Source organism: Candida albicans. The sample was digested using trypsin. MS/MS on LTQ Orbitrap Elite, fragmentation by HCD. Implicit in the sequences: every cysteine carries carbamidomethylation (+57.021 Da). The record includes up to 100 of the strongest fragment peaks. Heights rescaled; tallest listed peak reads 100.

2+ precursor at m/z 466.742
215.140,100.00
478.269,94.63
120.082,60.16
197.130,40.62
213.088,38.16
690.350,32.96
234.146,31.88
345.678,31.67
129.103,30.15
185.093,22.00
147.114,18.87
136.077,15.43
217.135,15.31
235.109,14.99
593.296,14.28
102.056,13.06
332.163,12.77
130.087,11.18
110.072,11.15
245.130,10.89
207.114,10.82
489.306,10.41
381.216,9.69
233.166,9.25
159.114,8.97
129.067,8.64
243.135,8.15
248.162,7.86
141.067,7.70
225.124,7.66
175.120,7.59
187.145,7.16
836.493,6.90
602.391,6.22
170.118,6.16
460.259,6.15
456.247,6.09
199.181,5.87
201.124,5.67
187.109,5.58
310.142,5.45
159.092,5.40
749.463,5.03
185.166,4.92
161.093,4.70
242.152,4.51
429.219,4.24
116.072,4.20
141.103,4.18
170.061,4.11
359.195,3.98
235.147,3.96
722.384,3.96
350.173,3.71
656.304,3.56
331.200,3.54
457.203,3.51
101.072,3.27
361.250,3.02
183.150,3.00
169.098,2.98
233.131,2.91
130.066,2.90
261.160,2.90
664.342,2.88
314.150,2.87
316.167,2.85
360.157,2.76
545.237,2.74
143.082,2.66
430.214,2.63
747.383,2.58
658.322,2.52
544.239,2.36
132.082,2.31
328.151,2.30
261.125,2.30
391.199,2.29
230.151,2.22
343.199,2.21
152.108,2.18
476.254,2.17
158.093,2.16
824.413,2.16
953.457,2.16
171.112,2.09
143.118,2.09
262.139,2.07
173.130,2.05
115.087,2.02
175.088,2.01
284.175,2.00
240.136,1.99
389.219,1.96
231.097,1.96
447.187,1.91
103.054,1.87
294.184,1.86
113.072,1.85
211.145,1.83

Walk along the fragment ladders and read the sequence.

The precursor has m/z 466.742 and charge 2+, which gives a neutral mass of 931.469 Da.

y ions: C-terminus first, starting mass water plus a proton (19.018):
y1 147.114: +128.096 = K
y2 234.146: +87.032 = S
y3 381.216: +147.070 = F
y4 478.269: +97.053 = P
y5 593.296: +115.027 = D
y6 690.350: +97.054 = P
MH+ - last y ion: 242.13 = a gap that fits E + L/I, or K + N (order open)

Combined: <gap 242.13>PDPFSK. These steps give only the mass of each gap.

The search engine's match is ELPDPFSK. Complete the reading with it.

EL accounts for the 242.13 gap (calc. 242.127).
Its calculated mass is 931.465 Da, and the precursor gives 931.469.

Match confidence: almost certain, 99%
Fragment matches: y_1 = 147.11 | y_2 = 234.15 | y_3 = 381.22 | y_4 = 478.27 | y_5 = 593.30 | y_6 = 690.35 | y_6 2+ = 345.68 | b_2 = 243.14 | y_1-H2O = 129.10 | y_1-NH3 = 130.09 | y_4-H2O = 460.26 | b_2-H2O = 225.12 | a_1 = 102.06 | a_2 = 215.14 | int LP-CO = 183.15 | int PD-CO = 185.09 | int FS-CO = 207.11 | int LP = 211.15 | int PD = 213.09 | int PF-CO = 217.14 | int FS = 235.11 | int PF = 245.13 | int PDP = 310.14 | int PFS-H2O = 314.15 | int PFS = 332.16 | int DPF = 360.16 | int DPFS = 447.19 | imm F = 120.08